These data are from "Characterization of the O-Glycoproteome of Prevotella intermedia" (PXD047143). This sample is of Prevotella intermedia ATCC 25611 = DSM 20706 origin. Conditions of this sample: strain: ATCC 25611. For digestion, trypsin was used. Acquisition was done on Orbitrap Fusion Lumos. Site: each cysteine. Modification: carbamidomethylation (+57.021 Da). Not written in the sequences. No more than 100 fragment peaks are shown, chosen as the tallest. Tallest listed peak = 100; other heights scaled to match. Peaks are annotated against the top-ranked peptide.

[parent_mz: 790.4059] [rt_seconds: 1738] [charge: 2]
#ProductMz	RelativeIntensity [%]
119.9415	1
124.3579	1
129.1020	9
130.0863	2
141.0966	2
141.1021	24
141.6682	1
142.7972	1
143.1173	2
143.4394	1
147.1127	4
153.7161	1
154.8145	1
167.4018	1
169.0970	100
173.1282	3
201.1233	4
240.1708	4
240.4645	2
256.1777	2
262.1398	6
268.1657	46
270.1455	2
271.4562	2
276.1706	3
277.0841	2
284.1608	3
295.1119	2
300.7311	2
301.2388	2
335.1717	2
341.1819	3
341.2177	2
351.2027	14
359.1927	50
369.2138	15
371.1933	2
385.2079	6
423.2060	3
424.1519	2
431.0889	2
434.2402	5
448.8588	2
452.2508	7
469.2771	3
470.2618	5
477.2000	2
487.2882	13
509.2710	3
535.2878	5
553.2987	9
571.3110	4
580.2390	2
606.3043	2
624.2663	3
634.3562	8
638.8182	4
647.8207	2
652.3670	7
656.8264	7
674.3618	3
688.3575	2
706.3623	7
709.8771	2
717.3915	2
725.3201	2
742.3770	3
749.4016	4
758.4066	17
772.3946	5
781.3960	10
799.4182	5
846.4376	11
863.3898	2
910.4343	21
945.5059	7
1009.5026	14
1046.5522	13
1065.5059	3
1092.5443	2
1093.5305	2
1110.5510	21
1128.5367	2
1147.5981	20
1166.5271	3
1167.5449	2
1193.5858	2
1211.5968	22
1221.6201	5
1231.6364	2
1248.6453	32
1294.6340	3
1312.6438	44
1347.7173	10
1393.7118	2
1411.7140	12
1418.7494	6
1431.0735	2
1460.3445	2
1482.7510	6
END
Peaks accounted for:
- y1-H2O+, 129.1020
- y1-NH3+, 130.0863
- a2+, 141.1021
- y1+, 147.1127
- b2+, 169.0970
- internal-VT-CO, 173.1282
- internal-VT, 201.1233
- a3+, 240.1708
- y2+, 262.1398
- b3+, 268.1657
- internal-FK, 276.1706
- internal-EM(+15.99), 277.0841
- internal-M(+15.99)F, 295.1119
- y3-H2O+, 341.1819
- a4+, 341.2177
- b4-H2O+, 351.2027
- y3+, 359.1927
- b4+, 369.2138
- internal-M(+15.99)FK, 423.2060
- internal-EM(+15.99)F, 424.1519
- b5-H2O+, 452.2508
- y4-H2O+, 469.2771
- b5+, 470.2618
- internal-TVEM(+15.99), 477.2000
- y4+, 487.2882
- b6-H2O+, 553.2987
- b6+, 571.3110
- y10++, 606.3043
- y5+, 634.3562
- y11-H2O++, 647.8207
- b7-H2O+, 652.3670
- y11++, 656.8264
- y12-CH4SO++, 674.3618
- y12++, 706.3623
- y6-CH4SO+, 717.3915
- parent-CH4SO++, 758.4066
- y6+, 781.3960
- b8+, 799.4182
- y7-CH4SO+, 846.4376
- y7+, 910.4343
- y8-CH4SO+, 945.5059
- y8+, 1009.5026
- y9-CH4SO+, 1046.5522
- y9-H2O+, 1092.5443
- b10+, 1093.5305
- y9+, 1110.5510
- y10-CH4SO+, 1147.5981
- y10-H2O+, 1193.5858
- y10+, 1211.5968
- b11+, 1221.6201
- y11-CH4SO+, 1248.6453
- y11-H2O+, 1294.6340
- y11+, 1312.6438
- y12-CH4SO+, 1347.7173
- y12-H2O+, 1393.7118
- y12+, 1411.7140
- y13-CH4SO+, 1418.7494
- y13+, 1482.7510
Possible identities: {"PAVTTTVEM(+15.99)FKPDK": "99%"}
PTMs: oxidation on M9; Calculated mass: 1578.7963 Da; Error: +0.6 ppm; Share of listed intensity explained: 87%; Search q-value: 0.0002; Residues whose order the peaks leave open: none